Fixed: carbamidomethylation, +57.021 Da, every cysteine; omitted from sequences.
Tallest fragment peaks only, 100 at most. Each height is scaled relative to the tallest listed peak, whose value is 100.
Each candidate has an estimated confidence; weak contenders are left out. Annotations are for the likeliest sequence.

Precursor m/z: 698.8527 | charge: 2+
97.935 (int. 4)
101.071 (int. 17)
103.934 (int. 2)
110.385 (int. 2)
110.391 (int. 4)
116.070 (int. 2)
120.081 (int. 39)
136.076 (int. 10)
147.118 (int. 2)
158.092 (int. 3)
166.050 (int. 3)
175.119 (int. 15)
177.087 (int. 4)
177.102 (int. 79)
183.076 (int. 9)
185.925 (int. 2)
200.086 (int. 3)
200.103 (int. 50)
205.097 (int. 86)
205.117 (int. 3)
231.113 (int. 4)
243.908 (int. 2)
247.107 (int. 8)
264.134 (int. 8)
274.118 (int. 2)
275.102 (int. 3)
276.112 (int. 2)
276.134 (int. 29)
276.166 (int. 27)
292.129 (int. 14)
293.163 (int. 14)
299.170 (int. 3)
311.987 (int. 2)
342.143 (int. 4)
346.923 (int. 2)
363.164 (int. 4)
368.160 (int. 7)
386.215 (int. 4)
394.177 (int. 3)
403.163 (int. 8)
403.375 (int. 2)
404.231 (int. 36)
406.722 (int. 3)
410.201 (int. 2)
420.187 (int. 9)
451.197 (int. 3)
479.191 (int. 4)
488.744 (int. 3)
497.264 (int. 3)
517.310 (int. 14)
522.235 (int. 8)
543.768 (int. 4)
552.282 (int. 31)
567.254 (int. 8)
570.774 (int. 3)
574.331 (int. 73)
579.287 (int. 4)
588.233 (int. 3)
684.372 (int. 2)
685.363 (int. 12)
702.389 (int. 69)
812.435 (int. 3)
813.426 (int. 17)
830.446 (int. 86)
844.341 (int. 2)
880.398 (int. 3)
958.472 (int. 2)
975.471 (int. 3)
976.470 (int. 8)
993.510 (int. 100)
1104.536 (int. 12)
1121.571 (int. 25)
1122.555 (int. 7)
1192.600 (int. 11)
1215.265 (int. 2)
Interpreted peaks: y(1) at 175.119, y(2) at 276.166, y(4) at 517.310, y(5) at 574.331, y(6) at 702.389, y(7) at 830.446, y(8) at 993.510, y(8)(2+) at 497.264, y(9) at 1121.571, y(10) at 1192.600, b(2) at 205.097, b(3) at 276.134, b(5) at 567.254, b(8) at 880.398, y(1)-NH3 at 158.092, y(3)-H2O at 386.215, y(6)-H2O at 684.372, y(6)-NH3 at 685.363, y(7)-H2O at 812.435, y(7)-NH3 at 813.426, y(7)-H2O(2+) at 406.722, y(8)-NH3(2+) at 488.744, y(9)-NH3 at 1104.536, y(9)-H2O(2+) at 552.282, b(9)-H2O at 975.471, a(2) at 177.102, int AQ at 200.103, int QY-CO at 264.134, int QY at 292.129, int QGI at 299.170, int AQY at 363.164, int QYQ at 420.187, Imm-Q at 101.071, Imm-F at 120.081, Imm-Y at 136.076
Top hit: GFAQYQQGIQTR
Match confidence: 99%
Modifications: none
Monoisotopic mass: 1395.6895 Da
Error: +1.0 ppm
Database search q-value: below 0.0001
Taxon: Nematostella vectensis

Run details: Sample origin: Nematostella vectensis. Proteolysis: trypsin. Tandem mass spectra were obtained on Q Exactive by means of HCD fragmentation.